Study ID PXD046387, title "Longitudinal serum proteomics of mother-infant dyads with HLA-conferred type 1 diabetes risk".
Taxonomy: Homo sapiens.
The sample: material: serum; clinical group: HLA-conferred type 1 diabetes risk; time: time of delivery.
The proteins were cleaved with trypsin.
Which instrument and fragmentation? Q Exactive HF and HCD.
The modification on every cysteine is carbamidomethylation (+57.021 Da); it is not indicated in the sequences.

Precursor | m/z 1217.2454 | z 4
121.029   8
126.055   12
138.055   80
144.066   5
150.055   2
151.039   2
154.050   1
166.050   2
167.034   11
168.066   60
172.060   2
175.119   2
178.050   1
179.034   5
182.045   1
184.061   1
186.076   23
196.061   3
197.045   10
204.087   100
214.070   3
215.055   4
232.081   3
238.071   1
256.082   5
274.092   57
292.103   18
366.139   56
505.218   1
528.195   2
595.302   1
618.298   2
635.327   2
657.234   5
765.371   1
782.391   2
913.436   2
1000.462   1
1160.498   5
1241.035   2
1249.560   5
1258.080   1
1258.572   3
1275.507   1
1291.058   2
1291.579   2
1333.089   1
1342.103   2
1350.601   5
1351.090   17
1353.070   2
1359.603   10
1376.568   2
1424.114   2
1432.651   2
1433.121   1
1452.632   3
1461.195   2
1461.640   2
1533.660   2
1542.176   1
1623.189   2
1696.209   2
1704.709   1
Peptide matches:
#1 QQQHLFGSNVTDCSGNFCLFR plus an N-glycan of composition HexNAc4Hex5Fuc1NeuAc2 (+2350.830 Da), site not determined - 90%
Fragment ions:
HexNAc fragment oxonium 138.055
HexNAc fragment oxonium 144.066
HexNAc-2H2O oxonium 168.066
y1 175.119
HexNAc-H2O oxonium 186.076
HexNAc oxonium 204.087
NeuAc-H2O oxonium 274.092
NeuAc oxonium 292.103
HexHexNAc oxonium 366.139
b4-NH3 505.218
Hex2HexNAc oxonium 528.195
y4 595.302
b5-NH3 618.298
b5 635.327
HexHexNAcNeuAc oxonium 657.234
b6-NH3 765.371
b6 782.391
y7 913.436
y8 1000.462
y9 1160.498
Y0++ 1258.080
Y0++ isotope 1258.572
y10 1275.507
Y1++ 1359.603
y11 1376.568
Y1+Fuc++ 1432.651
Y3++ 1542.176
Y4++ 1623.189